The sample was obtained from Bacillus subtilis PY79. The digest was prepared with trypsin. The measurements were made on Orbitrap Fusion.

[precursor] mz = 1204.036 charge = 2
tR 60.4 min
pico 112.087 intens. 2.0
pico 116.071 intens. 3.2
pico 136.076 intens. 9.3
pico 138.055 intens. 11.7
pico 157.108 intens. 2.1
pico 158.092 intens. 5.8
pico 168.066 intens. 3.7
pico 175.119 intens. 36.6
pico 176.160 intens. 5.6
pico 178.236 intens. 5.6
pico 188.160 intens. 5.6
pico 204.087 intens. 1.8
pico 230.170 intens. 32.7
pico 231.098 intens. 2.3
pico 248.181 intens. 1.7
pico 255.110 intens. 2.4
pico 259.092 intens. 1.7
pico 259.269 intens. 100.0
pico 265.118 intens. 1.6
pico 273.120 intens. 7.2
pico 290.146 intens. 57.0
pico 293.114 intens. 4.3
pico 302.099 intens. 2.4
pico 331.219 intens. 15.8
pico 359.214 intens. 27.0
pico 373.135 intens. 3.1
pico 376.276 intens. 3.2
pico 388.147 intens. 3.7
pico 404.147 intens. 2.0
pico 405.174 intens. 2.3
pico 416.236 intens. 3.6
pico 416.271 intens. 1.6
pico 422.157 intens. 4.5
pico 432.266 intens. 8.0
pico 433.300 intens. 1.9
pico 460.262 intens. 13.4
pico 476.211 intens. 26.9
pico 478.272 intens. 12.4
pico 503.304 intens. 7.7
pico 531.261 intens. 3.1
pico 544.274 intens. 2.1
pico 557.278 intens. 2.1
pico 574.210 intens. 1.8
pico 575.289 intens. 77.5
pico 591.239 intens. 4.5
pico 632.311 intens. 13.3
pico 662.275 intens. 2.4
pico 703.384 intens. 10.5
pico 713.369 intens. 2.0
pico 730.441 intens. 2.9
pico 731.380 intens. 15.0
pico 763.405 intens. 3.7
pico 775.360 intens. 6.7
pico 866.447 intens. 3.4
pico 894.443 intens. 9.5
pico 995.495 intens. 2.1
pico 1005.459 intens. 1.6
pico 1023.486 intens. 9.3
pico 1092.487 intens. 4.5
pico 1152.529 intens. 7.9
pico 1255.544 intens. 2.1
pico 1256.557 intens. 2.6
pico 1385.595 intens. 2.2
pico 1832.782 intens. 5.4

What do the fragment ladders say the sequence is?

The precursor ion (m/z 1204.036, charge 2+) has a neutral mass of 2406.057 Da.

y series (read from the C-terminus; start 19.018, water plus a proton):
y1 175.119: +156.101 = R
y2 290.146: +115.027 = D
y3 405.174: +115.028 = D
y4 476.211: +71.037 = A
y5 591.239: +115.028 = D
y6 662.275: +71.036 = A
y7 775.360: +113.085 = L/I
y9 1005.459: +230.099 = possibly E + T, or M + V (order not shown)
y10 1092.487: +87.028 = S
y11 1255.544: +163.057 = Y
y 1832.782: +577.238 = a gap, not read here
From the last y ion to the whole peptide (MH+): 574.28 = a gap, not read here

b series read N-terminus first; origin at a proton (1.007):
b1 359.214: +358.207 = E with the terminal +229.16
b2 460.262: +101.048 = T
b3 575.289: +115.027 = D
b4 632.311: +57.022 = G
b5 731.380: +99.069 = V
b6 894.443: +163.063 = Y
b7 1023.486: +129.043 = E
b8 1152.529: +129.043 = E

These steps get as far as (+229.16)-ETDGVYEEYS<gap 230.099>LADADDR, leaving the gaps open. Read L as L or I.

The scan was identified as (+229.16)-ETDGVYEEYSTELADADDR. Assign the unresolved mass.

Gap 230.099 -> TE (230.090)
The whole peptide comes to 2406.055 Da, against 2406.057 measured.

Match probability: 0.99
Annotation: 112.087 is imm. R-NH3, 136.076 is imm. Y, 157.108 is y1-H2O, 158.092 is y1-NH3, 175.119 is y1, 230.170 is intact tag, 231.098 is internal TE, 259.092 is internal EE, 265.118 is internal YE-CO, 273.120 is y2-NH3, 290.146 is y2, 293.114 is internal YE, 302.099 is internal DAD, 331.219 is a1, 359.214 is b1, 373.135 is internal ADAD, 388.147 is y3-NH3, 404.147 is internal YEE-H2O, 405.174 is y3, 422.157 is internal YEE, 432.266 is a2, 460.262 is b2, 476.211 is y4, 557.278 is b3-H2O, 574.210 is y5-NH3, 575.289 is b3, 591.239 is y5, 632.311 is b4, 662.275 is y6, 703.384 is a5, 713.369 is b5-H2O, 731.380 is b5, 775.360 is y7, 866.447 is a6, 894.443 is b6, 995.495 is a7, 1005.459 is y9, 1023.486 is b7, 1092.487 is y10, 1152.529 is b8, 1255.544 is y11, 1256.557 is y11 M+1, 1832.782 is y16